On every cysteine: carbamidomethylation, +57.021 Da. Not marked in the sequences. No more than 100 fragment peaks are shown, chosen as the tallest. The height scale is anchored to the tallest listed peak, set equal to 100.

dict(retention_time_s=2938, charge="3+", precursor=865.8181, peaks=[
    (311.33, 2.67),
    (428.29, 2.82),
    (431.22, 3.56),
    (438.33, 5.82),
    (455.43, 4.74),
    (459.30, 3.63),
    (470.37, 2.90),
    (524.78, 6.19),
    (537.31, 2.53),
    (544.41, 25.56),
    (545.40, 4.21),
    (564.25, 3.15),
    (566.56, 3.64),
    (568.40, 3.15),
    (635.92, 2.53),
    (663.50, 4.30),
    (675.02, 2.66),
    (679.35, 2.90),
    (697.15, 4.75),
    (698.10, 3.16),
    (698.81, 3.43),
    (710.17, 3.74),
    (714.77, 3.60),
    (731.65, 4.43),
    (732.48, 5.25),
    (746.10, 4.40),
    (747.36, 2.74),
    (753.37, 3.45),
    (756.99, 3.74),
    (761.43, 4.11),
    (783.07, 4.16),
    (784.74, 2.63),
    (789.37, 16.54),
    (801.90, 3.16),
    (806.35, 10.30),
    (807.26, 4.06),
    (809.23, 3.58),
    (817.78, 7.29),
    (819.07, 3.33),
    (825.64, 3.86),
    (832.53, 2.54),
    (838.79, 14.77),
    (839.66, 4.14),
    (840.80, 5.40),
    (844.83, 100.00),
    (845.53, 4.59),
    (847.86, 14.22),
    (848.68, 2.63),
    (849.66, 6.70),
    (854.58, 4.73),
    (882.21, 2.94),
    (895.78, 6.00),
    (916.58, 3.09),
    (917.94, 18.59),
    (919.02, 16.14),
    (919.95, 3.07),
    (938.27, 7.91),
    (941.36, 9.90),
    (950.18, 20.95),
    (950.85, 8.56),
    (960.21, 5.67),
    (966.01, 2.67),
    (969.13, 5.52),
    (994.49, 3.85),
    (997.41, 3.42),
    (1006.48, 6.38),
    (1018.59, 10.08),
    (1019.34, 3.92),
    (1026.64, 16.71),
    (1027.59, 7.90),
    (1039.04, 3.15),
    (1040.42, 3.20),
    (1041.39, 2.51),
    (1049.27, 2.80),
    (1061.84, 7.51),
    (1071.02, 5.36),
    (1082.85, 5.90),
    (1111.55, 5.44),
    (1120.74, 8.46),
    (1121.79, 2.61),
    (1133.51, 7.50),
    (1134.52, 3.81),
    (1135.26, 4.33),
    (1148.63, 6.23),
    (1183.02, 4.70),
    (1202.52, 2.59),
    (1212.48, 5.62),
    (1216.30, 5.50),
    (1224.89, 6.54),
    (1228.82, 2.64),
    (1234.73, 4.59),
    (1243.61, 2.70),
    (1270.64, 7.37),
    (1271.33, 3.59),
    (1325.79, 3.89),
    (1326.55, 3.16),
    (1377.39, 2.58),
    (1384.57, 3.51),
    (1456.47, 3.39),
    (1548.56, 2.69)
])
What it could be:
* KGGLVEIPM[Oxidation]GLTLHDVIFDIGGGIK | near certain, 99%
Modifications: oxidation on M9
Molecular formula: C118H195N29O34S
Calculated mass: 2594.4142 Da
Intensity explained: 28%
Cleavages seen: 12 of 24
Observed mass: 2594.432 Da
Order not fixed by the main ion series: K1-L4, E6-I7, P8-M9, G10-T12, F18-D19, G21-K25
Interpreted peaks:
ion	m/z
y6	544.41
y18^2	950.18
b19^2	1026.64
b15^2 or y8-17	789.37
b16^2	838.79
y8	806.35
y10	1018.59
b9	941.36
y21^2	1120.74
y11	1133.51
y12	1270.64
b12	1212.48
y20^2	1071.02
y6 13C	545.40
y8 13C	807.26
b13	1325.79
y11 13C	1134.52
y5	431.22
y12^2	635.92

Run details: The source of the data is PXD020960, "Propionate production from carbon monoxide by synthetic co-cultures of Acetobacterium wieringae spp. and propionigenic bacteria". The study covers Acetobacterium wieringae and Anaerotignum neopropionicum DSM 3847. Cell pellets lysed in SDS buffer with sonication; 60 µg protein run shortly on SDS-PAGE, lane cut into four slices, reduced, alkylated, in-gel trypsin digested, C18 cleanup; nanoLC C18 reversed phase, LTQ-Orbitrap XL positive mode, data-dependent CID MS/MS, label-free quantitation. Sample details: strain: Acetobacterium wieringae strain JM + Anaerotignum neopropionicum DSM 3847; material: cell pellet; treatment: carbon monoxide with 20 mM acetate; medium: basal medium with 1 mM formate, 0.1 g/L yeast extract, 20 mM acetate, CO/N2/CO2 (50:30:20) headspace; time: day 4; extract: SDS lysate, in-gel trypsin digest; fraction: gel slice 2. Cleaved with trypsin. Fragmentation was carried out by CID. Fragment masses are of low resolution, good to about 0.5 m/z.